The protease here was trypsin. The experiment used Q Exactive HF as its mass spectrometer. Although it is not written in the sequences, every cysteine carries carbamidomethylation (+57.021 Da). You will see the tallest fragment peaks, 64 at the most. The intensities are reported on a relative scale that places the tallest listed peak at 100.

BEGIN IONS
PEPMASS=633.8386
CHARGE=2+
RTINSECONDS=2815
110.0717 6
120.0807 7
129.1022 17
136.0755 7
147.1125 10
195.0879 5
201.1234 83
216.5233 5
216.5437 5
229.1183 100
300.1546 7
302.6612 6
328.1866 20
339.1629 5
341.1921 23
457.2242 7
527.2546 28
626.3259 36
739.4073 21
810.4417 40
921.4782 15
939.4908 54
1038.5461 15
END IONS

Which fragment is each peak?
- H immonium, 110.0717
- y1-H2O, 129.1022
- y1, 147.1125
- GH internal, 195.0879
- a2, 201.1234
- b2, 229.1183
- VEA internal, 300.1546
- b3, 328.1866
- y3, 341.1921
- b4, 457.2242
- y5, 527.2546
- y6, 626.3259
- y7, 739.4073
- y8, 810.4417
- y9-H2O, 921.4782
- y9, 939.4908
- y10, 1038.5461

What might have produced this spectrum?
DLVEALVADGHK
Assignment confidence: confident, 99%

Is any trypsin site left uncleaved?
Missed sites: 0.

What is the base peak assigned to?
Ion b2 is the peak at m/z 229.1183: the first 2 residues (DL), charge 1+.